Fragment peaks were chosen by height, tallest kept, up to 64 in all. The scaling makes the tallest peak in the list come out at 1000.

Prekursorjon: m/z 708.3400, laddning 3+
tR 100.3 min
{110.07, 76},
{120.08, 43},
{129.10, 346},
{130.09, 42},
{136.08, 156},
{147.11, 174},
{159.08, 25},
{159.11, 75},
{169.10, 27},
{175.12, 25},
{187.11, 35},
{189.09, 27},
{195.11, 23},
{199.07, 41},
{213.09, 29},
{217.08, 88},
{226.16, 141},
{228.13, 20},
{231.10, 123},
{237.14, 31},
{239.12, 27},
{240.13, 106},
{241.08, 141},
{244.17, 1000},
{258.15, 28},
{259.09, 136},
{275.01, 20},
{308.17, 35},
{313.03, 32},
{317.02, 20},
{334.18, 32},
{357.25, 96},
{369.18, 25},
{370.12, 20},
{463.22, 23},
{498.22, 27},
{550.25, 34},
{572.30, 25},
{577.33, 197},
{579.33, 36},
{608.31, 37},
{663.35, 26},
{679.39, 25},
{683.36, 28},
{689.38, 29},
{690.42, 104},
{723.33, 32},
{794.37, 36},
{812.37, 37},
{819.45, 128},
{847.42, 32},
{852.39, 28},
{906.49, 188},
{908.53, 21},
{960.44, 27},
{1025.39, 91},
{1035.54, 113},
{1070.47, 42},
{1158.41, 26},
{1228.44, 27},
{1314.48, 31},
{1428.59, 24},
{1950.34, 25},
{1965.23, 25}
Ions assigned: 147.11 (y1 +K), 244.17 (y2 +P), 357.25 (y3 +I), 577.33 (y5 +GY), 690.42 (y6 +L), 819.45 (y7 +E), 906.49 (y8 +S), 1035.54 (y9 +E), 259.09 (b2 +EE), 258.15 (b4 2+ +KK), 129.10 (y1-H2O), 130.09 (y1-NH3), 226.16 (y2-H2O), 241.08 (b2-H2O), 369.18 (b3-H2O), 812.37 (b7-H2O), 1070.47 (b9-H2O), 231.10 (a2), 189.09 (int(ES-CO)), 199.07 (int(ES-H2O)), 217.08 (int(ES)), 334.18 (int(LGY)), 463.22 (int(ELGY)), 136.08 (imm Y)
Hits:
1. EEKKDAEEEESELGYIPK (confidence 0.99)
Modified residues: none
Molecular formula: C91H143N21O37
Theoretical neutral mass: 2121.9954 Da
Mass error: +1.3 ppm
Backbone bonds with an ion: 10 of 17
Protein match: YLP motif-containing protein 1 (YLPM1, P49750)
Organism: Homo sapiens
Residues whose order the peaks leave open: D5-E9, G14-Y15

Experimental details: The specimen is from Homo sapiens. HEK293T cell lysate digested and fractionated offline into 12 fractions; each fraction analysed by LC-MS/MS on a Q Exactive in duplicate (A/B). The sample: strain: HEK293T; material: cells; method: Q Exactive, data-dependent MS/MS. Cleaved with trypsin. Fragmentation technique: HCD.